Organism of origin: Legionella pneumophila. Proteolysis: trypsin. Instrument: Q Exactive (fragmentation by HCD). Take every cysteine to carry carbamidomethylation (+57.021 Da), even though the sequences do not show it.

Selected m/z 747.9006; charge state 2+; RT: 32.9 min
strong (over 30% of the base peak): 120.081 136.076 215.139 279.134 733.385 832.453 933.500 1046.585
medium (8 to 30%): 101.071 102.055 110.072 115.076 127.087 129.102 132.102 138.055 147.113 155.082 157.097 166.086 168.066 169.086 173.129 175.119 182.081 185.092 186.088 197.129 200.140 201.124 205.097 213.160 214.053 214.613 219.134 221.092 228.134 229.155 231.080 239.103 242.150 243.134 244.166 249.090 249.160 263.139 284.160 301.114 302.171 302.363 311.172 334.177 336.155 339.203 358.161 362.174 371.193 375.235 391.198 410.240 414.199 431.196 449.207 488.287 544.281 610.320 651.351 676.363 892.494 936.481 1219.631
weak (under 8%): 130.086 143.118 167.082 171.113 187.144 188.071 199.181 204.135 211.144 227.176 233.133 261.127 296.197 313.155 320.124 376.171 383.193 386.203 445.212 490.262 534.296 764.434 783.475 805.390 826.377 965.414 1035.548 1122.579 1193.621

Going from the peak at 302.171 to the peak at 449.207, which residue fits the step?
Delta = 147.036; match: methionine (M) with oxidation (residue mass 147.035).

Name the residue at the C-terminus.
Arginine, R.

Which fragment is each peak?
175.119 y1 +R
375.235 y3 +SI
490.262 y4 +D
676.363 y6 +SV
733.385 y7 +G
832.453 y8 +V
933.500 y9 +T
1046.585 y10 +I
1193.621 y11 +M[Oxidation]
201.124 b2 +SL
302.171 b3 +T
449.207 b4 +M[Oxidation]
284.160 b3-H2O
431.196 b4-H2O
544.281 b5-H2O
173.129 a2
362.174 int LTM[Oxidation]

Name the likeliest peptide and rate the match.
SLTM[Oxidation]ITVGSVDSIR
Confidence in the match: 0.90
Other possibilities: none found

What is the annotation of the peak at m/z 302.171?
m/z 302.171 represents b3, namely the first 3 residues (SLT), charge 1+.

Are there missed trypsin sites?
It has none.

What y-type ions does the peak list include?
y1, y3, y4, y6, y7, y8, y9, y10 and y11.

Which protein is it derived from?
Amino acid permease (JBJ86_08930, A0AAN5PHU7), residues 12 to 25 (shared; other genes: 4).